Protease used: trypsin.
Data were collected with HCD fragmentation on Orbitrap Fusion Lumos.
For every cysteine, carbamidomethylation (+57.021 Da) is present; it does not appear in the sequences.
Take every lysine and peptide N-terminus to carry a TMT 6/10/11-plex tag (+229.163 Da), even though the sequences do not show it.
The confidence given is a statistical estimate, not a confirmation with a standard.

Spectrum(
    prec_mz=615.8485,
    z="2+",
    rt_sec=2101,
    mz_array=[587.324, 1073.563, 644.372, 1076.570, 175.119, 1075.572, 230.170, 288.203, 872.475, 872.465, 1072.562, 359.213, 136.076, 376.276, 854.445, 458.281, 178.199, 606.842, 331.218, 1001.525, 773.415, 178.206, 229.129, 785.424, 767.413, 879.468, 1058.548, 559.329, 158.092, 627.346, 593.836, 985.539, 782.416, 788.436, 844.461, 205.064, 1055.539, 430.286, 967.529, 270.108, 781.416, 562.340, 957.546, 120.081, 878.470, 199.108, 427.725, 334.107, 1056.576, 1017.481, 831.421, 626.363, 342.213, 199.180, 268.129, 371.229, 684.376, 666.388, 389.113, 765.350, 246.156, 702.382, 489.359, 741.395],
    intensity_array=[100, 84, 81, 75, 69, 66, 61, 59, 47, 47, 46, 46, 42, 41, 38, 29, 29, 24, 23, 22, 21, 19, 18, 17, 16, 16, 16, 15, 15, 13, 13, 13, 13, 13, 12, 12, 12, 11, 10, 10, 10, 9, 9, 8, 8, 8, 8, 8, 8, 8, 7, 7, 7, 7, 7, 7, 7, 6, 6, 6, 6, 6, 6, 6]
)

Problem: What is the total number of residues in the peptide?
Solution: 9 residues long.

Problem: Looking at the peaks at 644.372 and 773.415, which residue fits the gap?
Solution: The spacing of 129.043 matches glutamate (E), whose residue mass is 129.043.

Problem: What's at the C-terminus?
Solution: Residue: arginine (R).

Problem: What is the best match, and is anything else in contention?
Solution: EVEPTSIAR (confidence 0.99)

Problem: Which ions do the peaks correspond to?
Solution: 158.092 is y1-NH3, 175.119 is y1, 199.108 is internal PT, 229.129 is y2-NH3, 230.170 is whole tag, 246.156 is y2, 331.218 is a1, 342.213 is y3-NH3, 359.213 is b1, 430.286 is a2, 458.281 is b2, 559.329 is a3, 587.324 is b3, 606.842 is precursor-H2O++, 626.363 is y6-H2O, 627.346 is y6-NH3, 644.372 is y6, 684.376 is b4, 767.413 is b5-H2O, 773.415 is y7, 785.424 is b5, 854.445 is b6-H2O, 957.546 is a7, 967.529 is b7-H2O, 985.539 is b7, 1056.576 is b8

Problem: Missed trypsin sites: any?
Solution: No missed cleavages.

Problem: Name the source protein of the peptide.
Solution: Protein AMBP (Ambp, Q07456), residues 193 to 201.

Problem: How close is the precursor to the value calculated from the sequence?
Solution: Theory gives m/z 615.8482; the error is then +0.5 ppm.